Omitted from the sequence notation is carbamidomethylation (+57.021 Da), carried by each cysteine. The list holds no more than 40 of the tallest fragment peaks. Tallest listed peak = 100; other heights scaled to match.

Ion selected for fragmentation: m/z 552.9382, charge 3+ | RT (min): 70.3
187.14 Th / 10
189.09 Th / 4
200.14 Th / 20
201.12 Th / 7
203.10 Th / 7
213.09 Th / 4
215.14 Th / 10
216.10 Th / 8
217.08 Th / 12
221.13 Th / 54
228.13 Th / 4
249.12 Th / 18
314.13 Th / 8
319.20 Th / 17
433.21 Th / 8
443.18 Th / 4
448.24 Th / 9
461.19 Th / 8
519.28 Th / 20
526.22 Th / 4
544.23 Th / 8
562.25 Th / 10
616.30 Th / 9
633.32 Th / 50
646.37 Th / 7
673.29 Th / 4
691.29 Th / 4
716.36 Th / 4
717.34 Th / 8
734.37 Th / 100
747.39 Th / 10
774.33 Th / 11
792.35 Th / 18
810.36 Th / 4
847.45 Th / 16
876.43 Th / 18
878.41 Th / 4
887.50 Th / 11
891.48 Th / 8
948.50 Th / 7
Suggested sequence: TFTTQ(deam)ETITNAETAK
Match probability: 99%
PTMs: deamidation on Q5
Elemental formula: C70H113N17O29
Intensity explained: 76%
Neutral mass: 1655.793 Da
Interpreted peaks: 187.14 (internal-TI-CO), 200.14 (y2-H2O), 201.12 (y2-NH3), 203.10 (internal-TT), 215.14 (internal-TI), 216.10 (internal-TN), 221.13 (a2), 249.12 (b2), 319.20 (y3), 433.21 (b4-H2O), 448.24 (y4), 519.28 (y5), 562.25 (b5-H2O), 616.30 (y6-NH3), 633.32 (y6), 691.29 (b6-H2O), 716.36 (y7-H2O), 717.34 (y7-NH3), 734.37 (y7), 792.35 (b7-H2O), 810.36 (b7), 847.45 (y8), 948.50 (y9)

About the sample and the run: The material is from Homo sapiens. Digestion enzyme: trypsin. Fragmentation was done with HCD.